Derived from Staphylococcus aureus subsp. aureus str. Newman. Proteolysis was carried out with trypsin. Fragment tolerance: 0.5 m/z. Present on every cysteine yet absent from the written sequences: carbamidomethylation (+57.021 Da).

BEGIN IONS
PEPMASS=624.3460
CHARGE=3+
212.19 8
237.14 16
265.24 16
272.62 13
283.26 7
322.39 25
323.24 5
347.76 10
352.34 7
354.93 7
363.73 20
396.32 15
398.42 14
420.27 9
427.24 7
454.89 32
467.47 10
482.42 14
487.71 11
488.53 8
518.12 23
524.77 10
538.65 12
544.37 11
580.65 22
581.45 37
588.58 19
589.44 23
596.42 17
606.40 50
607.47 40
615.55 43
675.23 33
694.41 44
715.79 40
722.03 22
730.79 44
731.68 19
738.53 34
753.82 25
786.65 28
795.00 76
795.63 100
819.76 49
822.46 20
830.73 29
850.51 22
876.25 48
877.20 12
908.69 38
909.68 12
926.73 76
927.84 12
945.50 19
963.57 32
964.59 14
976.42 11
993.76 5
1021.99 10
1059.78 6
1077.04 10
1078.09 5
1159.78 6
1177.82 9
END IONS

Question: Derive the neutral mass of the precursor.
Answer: By the relation M = (m/z − 1.00728) × 3, M is 1870.016 Da.

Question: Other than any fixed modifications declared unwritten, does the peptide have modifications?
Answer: Yes. Modification entry: a heavy SILAC label on K17.

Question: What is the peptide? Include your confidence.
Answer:
1. TYELDDLILTLNALAGK[Label:13C(6)15N(2)] (prob. 0.99)

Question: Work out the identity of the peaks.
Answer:
| m/z | ion |
|---|---|
| 212.19 | y2 |
| 237.14 | a2 |
| 265.24 | b2 |
| 283.26 | y3 |
| 347.76 | y7^2 |
| 396.32 | y4 |
| 398.42 | y8^2 |
| 454.89 | y9^2 |
| 467.47 | y5 |
| 482.42 | b8^2 |
| 581.45 | y6 |
| 589.44 | b10^2 |
| 694.41 | y7 |
| 738.53 | b13^2 |
| 795.00 | b14^2 |
| 795.63 | y8 |
| 822.46 | a7 |
| 830.73 | b15^2 |
| 850.51 | b7 |
| 908.69 | y9 |
| 909.68 | y9 isotope |
| 945.50 | b8-18 |
| 963.57 | b8 |
| 964.59 | b8 isotope |
| 1159.78 | b10-18 |
| 1177.82 | b10 |

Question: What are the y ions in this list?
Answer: y2, y3, y4, y5, y6, y7, y8 and y9.

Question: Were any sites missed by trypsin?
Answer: No missed cleavages.